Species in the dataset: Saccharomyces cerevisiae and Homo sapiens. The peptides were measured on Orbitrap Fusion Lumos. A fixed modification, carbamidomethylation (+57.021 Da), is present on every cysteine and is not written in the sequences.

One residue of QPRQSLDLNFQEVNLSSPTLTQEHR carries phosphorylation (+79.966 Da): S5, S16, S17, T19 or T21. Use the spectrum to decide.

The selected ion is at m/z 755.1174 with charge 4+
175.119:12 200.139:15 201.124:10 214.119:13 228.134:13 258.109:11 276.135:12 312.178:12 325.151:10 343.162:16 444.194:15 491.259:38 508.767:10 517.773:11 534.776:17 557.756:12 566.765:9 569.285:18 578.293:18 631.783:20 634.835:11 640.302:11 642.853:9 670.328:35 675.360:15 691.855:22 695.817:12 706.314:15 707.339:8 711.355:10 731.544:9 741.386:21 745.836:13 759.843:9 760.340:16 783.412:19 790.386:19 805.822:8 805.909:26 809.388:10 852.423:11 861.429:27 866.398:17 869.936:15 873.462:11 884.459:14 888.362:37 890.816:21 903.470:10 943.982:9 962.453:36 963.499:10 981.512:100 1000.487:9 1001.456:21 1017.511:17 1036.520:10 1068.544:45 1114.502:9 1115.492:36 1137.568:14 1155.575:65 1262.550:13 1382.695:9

The answer is S5, corresponding to QPRQS[Phospho]LDLNFQEVNLSSPTLTQEHR. Judged by y12++ at 691.855, y14++ at 805.909 and y10 at 1155.575, the fit is to S5 and not to S16. Localization to S5 is in line with y14++ at 805.909, y9 at 1068.544 and y10 at 1155.575; localization to S17 is not. Agreement with y8 at 981.512, y9 at 1068.544 and y10 at 1155.575 is found for S5 but not for T19.

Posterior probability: 99%
What each peak is: 175.12 is y1, 312.18 is y2, 569.29 is y4, 670.33 is y5, 783.41 is y6, 884.46 is y7, 981.51 is y8, 491.26 is y8++, 1068.54 is y9, 534.78 is y9++, 1155.58 is y10, 578.29 is y10++, 634.84 is y11++, 1382.70 is y12, 691.86 is y12++, 741.39 is y13++, 805.91 is y14++, 869.94 is y15++, 1000.49 is y17++, 566.77 is b9++, 640.30 is b10++, 276.14 is y4-H2O++, 963.50 is y8-H2O, 1137.57 is y10-H2O, 861.43 is y15-NH3++, 888.36 is b7-NH3, 444.19 is b7-H2O++, 1001.46 is b8-NH3, 1114.50 is b9-H2O, 1115.49 is b9-NH3, 517.77 is b9-H3PO4++, 557.76 is b9-H2O++, 1262.55 is b10-NH3, 631.78 is b10-NH3++, 695.82 is b11-NH3++, 759.84 is b12-H2O++, 760.34 is b12-NH3++, 866.40 is b14-H2O++, 200.14 is internal-LN-CO, 201.12 is internal-LS, 214.12 is internal-VN, 228.13 is internal-LN, 258.11 is internal-QE, 343.16 is internal-DLN